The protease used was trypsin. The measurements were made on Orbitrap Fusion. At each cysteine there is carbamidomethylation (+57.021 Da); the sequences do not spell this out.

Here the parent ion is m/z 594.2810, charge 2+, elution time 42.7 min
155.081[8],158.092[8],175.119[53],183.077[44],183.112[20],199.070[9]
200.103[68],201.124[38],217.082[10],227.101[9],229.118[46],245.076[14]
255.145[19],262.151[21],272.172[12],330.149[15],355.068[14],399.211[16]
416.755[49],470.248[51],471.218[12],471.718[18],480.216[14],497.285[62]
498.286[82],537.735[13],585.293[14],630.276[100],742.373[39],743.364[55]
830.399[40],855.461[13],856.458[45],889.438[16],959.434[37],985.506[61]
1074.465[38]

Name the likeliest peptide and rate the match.
LDESLCAHSR (confidence 0.90)

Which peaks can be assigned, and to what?
158.092 → y1-17
175.119 → y1
199.070 → internal-ES-18
201.124 → a2
217.082 → internal-ES
229.118 → b2
245.076 → internal-DE
262.151 → y2
399.211 → y3
470.248 → y4
471.218 → y8-18^2+
480.216 → y8^2+
537.735 → y9^2+
630.276 → y5
743.364 → y6
830.399 → y7
959.434 → y8
1074.465 → y9

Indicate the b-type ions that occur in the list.
b2.